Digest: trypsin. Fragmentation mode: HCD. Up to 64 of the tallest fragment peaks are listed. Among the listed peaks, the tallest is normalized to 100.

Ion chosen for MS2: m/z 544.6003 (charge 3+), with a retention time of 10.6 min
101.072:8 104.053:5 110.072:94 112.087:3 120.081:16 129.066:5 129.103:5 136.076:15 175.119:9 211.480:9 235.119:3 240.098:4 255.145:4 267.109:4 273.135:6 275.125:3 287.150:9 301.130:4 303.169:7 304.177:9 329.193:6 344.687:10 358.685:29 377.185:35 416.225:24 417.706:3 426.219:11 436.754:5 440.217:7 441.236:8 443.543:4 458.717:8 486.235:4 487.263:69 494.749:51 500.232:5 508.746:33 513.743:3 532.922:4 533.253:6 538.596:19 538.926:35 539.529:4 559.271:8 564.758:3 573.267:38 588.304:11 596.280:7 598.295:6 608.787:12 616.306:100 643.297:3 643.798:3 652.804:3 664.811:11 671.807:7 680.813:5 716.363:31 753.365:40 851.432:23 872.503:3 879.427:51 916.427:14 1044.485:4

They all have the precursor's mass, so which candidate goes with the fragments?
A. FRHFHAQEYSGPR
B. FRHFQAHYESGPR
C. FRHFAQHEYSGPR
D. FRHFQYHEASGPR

Final answer: D, FRHFQYHEASGPR.

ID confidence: near certain
Peak assignments:
- y1, 175.119
- y3, 329.193
- y4, 416.225
- y5, 487.263
- y6, 616.306
- y7, 753.365
- y7(2+), 377.185
- y8, 916.427
- y8(2+), 458.717
- y9, 1044.485
- y10(2+), 596.280
- y11(2+), 664.811
- y11(3+), 443.543
- b2, 304.177
- b3, 441.236
- b4, 588.304
- b5, 716.363
- b5(2+), 358.685
- b6, 879.427
- b6(2+), 440.217
- b7(2+), 508.746
- b8(2+), 573.267
- b9(2+), 608.787
- b11(2+), 680.813
- y2-NH3, 255.145
- y6-H2O, 598.295
- y9-H2O(2+), 513.743
- b2-NH3, 287.150
- b7-NH3(2+), 500.232
- b8-NH3(2+), 564.758
- b10-H2O(2+), 643.297
- b11-H2O(2+), 671.807
- a6, 851.432
- p-H2O(3+), 538.596
- p-NH3(3+), 538.926
- HE internal, 267.109
- YH-CO internal, 273.135
- YH internal, 301.130
- imm(Q), 101.072
- imm(H), 110.072
- imm(R-NH3), 112.087
- imm(F), 120.081
- imm(Y), 136.076
- b10-H2O(2+) 13C, 643.798